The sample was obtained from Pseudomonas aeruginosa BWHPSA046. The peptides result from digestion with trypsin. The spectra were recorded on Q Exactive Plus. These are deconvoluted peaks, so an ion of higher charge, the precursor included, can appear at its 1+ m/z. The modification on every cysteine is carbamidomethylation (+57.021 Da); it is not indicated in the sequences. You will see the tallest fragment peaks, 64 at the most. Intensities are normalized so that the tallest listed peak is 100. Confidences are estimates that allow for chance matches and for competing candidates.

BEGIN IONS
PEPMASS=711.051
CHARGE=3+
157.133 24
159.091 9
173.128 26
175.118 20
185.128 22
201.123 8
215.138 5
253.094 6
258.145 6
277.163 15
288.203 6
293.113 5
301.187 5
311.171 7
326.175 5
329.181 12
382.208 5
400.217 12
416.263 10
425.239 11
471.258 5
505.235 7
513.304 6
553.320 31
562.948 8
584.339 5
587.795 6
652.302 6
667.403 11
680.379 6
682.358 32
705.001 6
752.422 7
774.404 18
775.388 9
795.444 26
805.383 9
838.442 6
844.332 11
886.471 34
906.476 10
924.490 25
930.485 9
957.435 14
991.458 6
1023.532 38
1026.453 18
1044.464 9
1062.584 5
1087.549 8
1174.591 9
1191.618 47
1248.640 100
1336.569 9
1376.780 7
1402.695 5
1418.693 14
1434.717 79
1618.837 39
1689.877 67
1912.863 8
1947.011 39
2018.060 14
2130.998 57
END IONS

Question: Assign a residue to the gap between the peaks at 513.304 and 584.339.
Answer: The residue mass of alanine (A) is 71.037, which matches the gap of 71.035.

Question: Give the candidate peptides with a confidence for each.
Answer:
1. IASGIAALWGPAHGGANEAVLR (prob. 99%)

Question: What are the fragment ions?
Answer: y13+ at 1248.640 | y14+ at 1434.717 | y17+ at 1689.877 | y12+ at 1191.618 | y16+ at 1618.837 | y20+ at 1947.011 | y10+ at 1023.532 | y9+ at 886.471 | a2+ at 157.133 | b2+ at 185.128 | y1+ at 175.118 | y15++ at 774.404 | y21+ at 2018.060 | b4+ at 329.181 | Imm-W at 159.091 | y12-NH3+ at 1174.591 | b4-H2O+ at 311.171 | y2+ at 288.203 | y12-NH3++ at 587.795 | internal SGI at 258.145 | b6+ at 513.304 | a4+ at 301.187 | b7+ at 584.339

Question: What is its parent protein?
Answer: Citrate synthase (gltA, P14165), residues 253 to 274.